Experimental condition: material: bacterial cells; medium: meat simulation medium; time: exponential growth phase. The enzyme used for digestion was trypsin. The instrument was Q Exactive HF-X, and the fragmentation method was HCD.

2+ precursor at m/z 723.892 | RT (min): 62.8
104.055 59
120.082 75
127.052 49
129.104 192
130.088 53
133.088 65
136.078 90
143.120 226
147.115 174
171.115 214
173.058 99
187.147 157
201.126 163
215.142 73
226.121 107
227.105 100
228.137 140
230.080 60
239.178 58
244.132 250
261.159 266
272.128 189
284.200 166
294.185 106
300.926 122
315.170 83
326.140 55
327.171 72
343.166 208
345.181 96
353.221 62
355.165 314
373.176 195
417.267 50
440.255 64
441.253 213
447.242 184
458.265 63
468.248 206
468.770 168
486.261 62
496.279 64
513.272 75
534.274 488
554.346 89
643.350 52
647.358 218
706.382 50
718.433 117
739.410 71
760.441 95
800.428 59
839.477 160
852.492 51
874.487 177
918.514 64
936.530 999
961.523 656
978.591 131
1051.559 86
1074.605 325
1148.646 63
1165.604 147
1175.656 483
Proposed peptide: N(deam)GVTLSNLLSWNK
Confidence in the match: 99%
Alternatives: -
Modified residues: deamidation on N1 | Chemical formula: C64H103N17O21 | Explained intensity: 54% | Bond coverage: 11 of 12 | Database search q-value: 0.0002 | Stretches of unproven order: N1-G2
Peak labels:
mz,ion
147.115,y1
261.159,y2
447.242,y3
534.274,y4
647.358,y5
760.441,y6
874.487,y7
961.523,y8
1074.605,y9
1175.656,y10
173.058,b2
272.128,b3
373.176,b4
486.261,b5
800.428,b8
129.104,y1-H2O
130.088,y1-NH3
355.165,b4-H2O
468.248,b5-H2O
244.132,a3
345.181,a4
458.265,a5
187.147,internal-TL-CO
201.126,internal-VT
215.142,internal-TL
228.137,internal-NL
315.170,internal-LSN